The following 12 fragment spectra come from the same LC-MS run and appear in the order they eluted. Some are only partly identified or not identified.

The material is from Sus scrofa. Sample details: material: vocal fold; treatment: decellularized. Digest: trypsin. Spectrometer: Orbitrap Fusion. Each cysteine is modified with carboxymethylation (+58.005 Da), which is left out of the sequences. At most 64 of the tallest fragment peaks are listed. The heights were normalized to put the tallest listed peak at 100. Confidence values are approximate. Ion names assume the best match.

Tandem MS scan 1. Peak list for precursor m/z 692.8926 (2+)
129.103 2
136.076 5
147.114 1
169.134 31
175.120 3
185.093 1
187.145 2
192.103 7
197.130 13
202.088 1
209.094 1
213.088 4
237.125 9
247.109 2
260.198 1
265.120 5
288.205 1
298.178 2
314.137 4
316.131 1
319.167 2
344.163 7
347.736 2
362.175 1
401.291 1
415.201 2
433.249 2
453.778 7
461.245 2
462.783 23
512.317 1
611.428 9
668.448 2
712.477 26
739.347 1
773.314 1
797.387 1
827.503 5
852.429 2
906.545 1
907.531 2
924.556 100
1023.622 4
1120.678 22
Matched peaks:
175.120 → y1+
288.205 → y2+
401.291 → y3+
611.428 → y5+
712.477 → y6+
827.503 → y7+
924.556 → y8+
462.783 → y8++
1023.622 → y9+
512.317 → y9++
1120.678 → y10+
265.120 → b2+
362.175 → b3+
461.245 → b4+
347.736 → y6-H2O++
906.545 → y8-H2O+
907.531 → y8-NH3+
453.778 → y8-H2O++
247.109 → b2-H2O+
344.163 → b3-H2O+
237.125 → a2+
433.249 → a4+
169.134 → internal PV-CO
185.093 → internal PD-CO
197.130 → internal PV
213.088 → internal PD
298.178 → internal TPV
314.137 → internal PDT
136.076 → imm Y
Likeliest peptide: YTPVPDTPILIR 99%
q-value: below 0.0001

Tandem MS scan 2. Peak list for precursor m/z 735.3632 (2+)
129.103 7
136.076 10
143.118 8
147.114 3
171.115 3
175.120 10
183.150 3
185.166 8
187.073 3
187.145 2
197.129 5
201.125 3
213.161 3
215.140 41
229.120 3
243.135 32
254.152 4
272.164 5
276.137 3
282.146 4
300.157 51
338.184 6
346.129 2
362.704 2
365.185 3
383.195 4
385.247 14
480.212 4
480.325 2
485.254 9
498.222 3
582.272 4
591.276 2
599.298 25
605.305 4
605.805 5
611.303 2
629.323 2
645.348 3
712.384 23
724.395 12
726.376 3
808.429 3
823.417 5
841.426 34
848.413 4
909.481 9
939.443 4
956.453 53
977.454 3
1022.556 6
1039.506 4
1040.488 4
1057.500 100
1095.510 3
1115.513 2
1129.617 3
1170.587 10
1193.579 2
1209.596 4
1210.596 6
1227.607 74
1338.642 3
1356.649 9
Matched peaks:
175.120 → y1+
338.184 → y2+
485.254 → y3+
599.298 → y4+
712.384 → y5+
841.426 → y6+
956.453 → y7+
1057.500 → y8+
1170.587 → y9+
1227.607 → y10+
1356.649 → y11+
243.135 → b2+
300.157 → b3+
629.323 → b6+
582.272 → y4-NH3+
823.417 → y6-H2O+
1209.596 → y10-H2O+
605.305 → y10-H2O++
1338.642 → y11-H2O+
282.146 → b3-H2O+
611.303 → b6-H2O+
215.140 → a2+
272.164 → a3+
143.118 → internal GL-CO
171.115 → internal GL
187.073 → internal EG
346.129 → internal TDE
136.076 → imm Y
605.805 → y10-H2O++ iso1
1210.596 → y10-H2O+ iso1
Likeliest peptide: LEGLTDEINFYR 90%
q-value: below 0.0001

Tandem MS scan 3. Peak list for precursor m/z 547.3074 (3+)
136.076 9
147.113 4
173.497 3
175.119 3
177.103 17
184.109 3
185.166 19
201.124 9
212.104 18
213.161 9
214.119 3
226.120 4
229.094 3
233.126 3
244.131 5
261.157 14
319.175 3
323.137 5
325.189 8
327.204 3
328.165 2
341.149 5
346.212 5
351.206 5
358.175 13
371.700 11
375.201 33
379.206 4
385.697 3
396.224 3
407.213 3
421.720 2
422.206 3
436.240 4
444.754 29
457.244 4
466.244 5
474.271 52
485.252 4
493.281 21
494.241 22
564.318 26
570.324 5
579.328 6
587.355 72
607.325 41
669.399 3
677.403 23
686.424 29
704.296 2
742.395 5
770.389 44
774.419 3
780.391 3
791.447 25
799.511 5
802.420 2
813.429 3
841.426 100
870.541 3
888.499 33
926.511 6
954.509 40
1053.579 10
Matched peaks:
175.119 → y1+
770.389 → y7+
385.697 → y7++
841.426 → y8+
954.509 → y9+
136.076 → imm Y
Likeliest peptide: RRLYPLASSHVGQR 80%

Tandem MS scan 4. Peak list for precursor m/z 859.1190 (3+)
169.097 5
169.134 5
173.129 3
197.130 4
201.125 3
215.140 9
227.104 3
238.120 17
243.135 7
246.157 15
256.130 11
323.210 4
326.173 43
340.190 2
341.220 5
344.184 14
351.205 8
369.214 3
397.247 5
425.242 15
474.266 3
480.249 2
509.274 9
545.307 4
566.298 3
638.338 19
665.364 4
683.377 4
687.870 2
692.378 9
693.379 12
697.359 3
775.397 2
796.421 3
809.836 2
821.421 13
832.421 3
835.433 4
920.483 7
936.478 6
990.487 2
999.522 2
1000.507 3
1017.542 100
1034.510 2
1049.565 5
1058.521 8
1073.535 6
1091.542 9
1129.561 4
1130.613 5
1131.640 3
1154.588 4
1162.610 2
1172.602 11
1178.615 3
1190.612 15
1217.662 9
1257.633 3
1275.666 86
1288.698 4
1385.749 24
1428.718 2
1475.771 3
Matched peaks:
246.157 → y2+
474.266 → y4+
545.307 → y5+
692.378 → y6+
821.421 → y7+
920.483 → y8+
1017.542 → y9+
509.274 → y9++
1217.662 → y11+
1288.698 → y12+
1385.749 → y13+
693.379 → y13++
201.125 → b2+
683.377 → b8+
1091.542 → b12+
1190.612 → b13+
999.522 → y9-H2O+
1000.507 → y9-NH3+
665.364 → b8-H2O+
1073.535 → b12-H2O+
1172.602 → b13-H2O+
173.129 → a2+
1162.610 → a13+
169.097 → internal PA
169.134 → internal VP-CO
197.130 → internal VP
238.120 → internal PAS-H2O
256.130 → internal PAS
326.173 → internal PVE
369.214 → internal PASL
397.247 → internal SLPV
Likeliest peptide: VTASGPGLSTYGVPASLPVEFAIDAR 99%
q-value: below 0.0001

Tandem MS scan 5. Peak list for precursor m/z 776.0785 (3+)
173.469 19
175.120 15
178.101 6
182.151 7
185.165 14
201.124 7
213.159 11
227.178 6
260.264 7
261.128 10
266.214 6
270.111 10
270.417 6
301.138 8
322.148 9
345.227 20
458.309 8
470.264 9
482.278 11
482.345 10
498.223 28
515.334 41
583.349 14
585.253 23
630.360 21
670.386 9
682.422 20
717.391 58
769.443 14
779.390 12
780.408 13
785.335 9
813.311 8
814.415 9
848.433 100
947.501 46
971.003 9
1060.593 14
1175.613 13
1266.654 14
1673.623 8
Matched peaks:
175.120 → y1+
345.227 → y3+
458.309 → y4+
515.334 → y5+
630.360 → y6+
717.391 → y7+
848.433 → y8+
947.501 → y9+
1060.593 → y10+
1175.613 → y11+
779.390 → y15++
213.159 → b2+
470.264 → b5+
583.349 → b6+
682.422 → b7+
769.443 → b8+
1266.654 → b13+
814.415 → y16-NH3++
185.165 → a2+
270.111 → internal PGD
498.223 → internal PGDLD
Likeliest peptide: LVEAGIVSPGDLDLVMSDGLGLR 99%
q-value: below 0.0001

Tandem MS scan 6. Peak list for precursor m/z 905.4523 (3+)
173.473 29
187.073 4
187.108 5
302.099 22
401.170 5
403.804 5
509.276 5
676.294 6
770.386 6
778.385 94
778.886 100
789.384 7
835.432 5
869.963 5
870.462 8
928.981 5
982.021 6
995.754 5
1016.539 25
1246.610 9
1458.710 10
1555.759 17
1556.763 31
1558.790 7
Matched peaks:
1016.539 → y8+
1246.610 → y10+
1458.710 → y12+
1555.759 → y13+
778.385 → y13++
187.073 → b2+
302.099 → b3+
401.170 → b4+
676.294 → b6+
789.384 → b7+
187.108 → internal SV
778.886 → y13++ iso1
1556.763 → y13+ iso1
Likeliest peptide: DADVQFLASVLPPDTEPAFFEHLR 90%
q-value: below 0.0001

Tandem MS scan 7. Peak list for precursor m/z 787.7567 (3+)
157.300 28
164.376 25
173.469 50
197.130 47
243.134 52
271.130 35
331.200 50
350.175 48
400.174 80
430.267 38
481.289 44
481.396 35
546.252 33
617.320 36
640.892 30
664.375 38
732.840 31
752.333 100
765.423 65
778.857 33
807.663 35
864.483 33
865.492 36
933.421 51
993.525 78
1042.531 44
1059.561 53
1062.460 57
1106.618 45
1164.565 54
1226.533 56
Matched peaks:
331.200 → y3+
430.267 → y4+
664.375 → y6+
765.423 → y7+
864.483 → y8+
993.525 → y9+
1106.618 → y10+
1059.561 → b10+
865.492 → y8+ iso1
Likeliest peptide: LVDMLSETGLPVIEVTSFVSPK 90%
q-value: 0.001

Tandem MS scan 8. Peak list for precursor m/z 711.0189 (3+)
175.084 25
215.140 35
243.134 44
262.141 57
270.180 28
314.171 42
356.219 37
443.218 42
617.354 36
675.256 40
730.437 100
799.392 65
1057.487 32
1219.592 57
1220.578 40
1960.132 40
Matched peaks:
262.141 → y2+
617.354 → y5+
730.437 → y6+
1219.592 → y10+
243.134 → b2+
314.171 → b3+
443.218 → b4+
799.392 → b7+
215.140 → a2+
356.219 → internal LEL
Likeliest peptide: IEAELQDICNDVLELLDK 90%
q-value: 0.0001

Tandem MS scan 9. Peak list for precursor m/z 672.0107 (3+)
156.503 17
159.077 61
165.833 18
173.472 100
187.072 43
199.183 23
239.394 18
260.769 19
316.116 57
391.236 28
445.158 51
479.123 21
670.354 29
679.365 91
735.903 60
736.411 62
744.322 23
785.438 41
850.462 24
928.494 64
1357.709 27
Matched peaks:
391.236 → y3+
928.494 → y8+
1357.709 → y12+
679.365 → y12++
735.903 → y13++
785.438 → y14++
187.072 → b2+
316.116 → b3+
445.158 → b4+
670.354 → y12-H2O++
159.077 → a2+
736.411 → y13++ iso1
Likeliest peptide: DAEEVISQTIHTIADMIK 90%
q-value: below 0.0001

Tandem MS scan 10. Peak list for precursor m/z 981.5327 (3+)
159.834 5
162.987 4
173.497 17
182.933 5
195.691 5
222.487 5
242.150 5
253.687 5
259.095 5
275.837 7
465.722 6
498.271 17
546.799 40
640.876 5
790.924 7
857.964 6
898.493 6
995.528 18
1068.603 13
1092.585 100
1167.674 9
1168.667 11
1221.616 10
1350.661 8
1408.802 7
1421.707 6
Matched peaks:
995.528 → y9+
498.271 → y9++
1092.585 → y10+
546.799 → y10++
1221.616 → y11+
1350.661 → y12+
1421.707 → y13+
1068.603 → b11+
1167.674 → b12+
1408.802 → b14+
242.150 → internal LQ
259.095 → internal EE
1168.667 → b12+ iso1
Likeliest peptide: LLGADGSLLLDVLQLAEEPPPQAGQELR 90%
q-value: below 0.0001

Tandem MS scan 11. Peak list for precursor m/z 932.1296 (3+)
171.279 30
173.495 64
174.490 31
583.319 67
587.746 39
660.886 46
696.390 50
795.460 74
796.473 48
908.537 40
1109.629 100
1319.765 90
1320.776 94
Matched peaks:
583.319 → y5+
696.390 → y6+
795.460 → y7+
908.537 → y8+
1109.629 → y10+
1319.765 → y12+
1320.776 → y12+ iso1
Likeliest peptide: WENPLMGWSSTADPLSNLVLTFSTK 90%
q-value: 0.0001

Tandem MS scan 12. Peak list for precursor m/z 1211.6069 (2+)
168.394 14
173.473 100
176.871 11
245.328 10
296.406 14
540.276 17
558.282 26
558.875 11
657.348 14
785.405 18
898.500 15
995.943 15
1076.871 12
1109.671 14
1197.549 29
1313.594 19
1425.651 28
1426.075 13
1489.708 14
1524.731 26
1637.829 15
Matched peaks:
1197.549 → y10+
1425.651 → y12+
1524.731 → y13+
1637.829 → y14+
558.282 → b5+
657.348 → b6+
785.405 → b7+
898.500 → b8+
540.276 → b5-H2O+
Likeliest peptide: SEVELVQIVIDGVNYLVDCEK 90%
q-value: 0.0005